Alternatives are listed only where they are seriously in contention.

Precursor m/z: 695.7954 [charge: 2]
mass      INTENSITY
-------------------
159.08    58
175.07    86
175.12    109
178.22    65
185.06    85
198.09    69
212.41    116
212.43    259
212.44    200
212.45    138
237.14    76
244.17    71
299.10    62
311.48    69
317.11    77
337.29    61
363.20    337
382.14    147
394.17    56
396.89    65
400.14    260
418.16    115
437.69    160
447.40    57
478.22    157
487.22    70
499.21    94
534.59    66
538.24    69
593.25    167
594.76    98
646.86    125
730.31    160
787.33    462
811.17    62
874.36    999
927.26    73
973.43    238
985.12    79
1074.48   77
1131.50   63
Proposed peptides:
- DSGGTVSGHDDTSR	99%
Modifications: none; Calculated monoisotopic mass: 1389.5757 Da; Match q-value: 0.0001; Source protein: Centromere protein C (Cenpc, P49452); Protein positions: 563-576; Observed mass: 1389.576 Da; Residues whose order the peaks leave open: D1-S2, T12-S13
Peak identities: int(GT) (159.08), a2 (175.07), y1 (175.12), b2-H2O (185.06), b4-H2O (299.10), b4 (317.11), y3 (363.20), y7^2 (394.17), b5-H2O (400.14), b5 (418.16), y8^2 (437.69), y4 (478.22), y9^2 (487.22), b6-H2O (499.21), y5 (593.25), y12^2 (594.76), y6 (730.31), y7 (787.33), y8 (874.36), y9 (973.43), y10 (1074.48), y11 (1131.50)

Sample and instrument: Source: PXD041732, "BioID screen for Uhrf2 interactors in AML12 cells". Taxonomy: Mus musculus. The sample: strain: AML12; material: hepatocyte cell line cells; genotype: doxycycline-inducible Uhrf2-BioID; treatment: doxycycline + MG-132; dose: doxycycline 10 ug/ml, MG-132 5 uM; medium: DMEM, 10% FBS, 1% penicillin/streptomycin, 50 uM biotin; extract: streptavidin pull-down of biotinylated proteins. The peptides come from proteins digested with trypsin. Instrument = Q Exactive HF.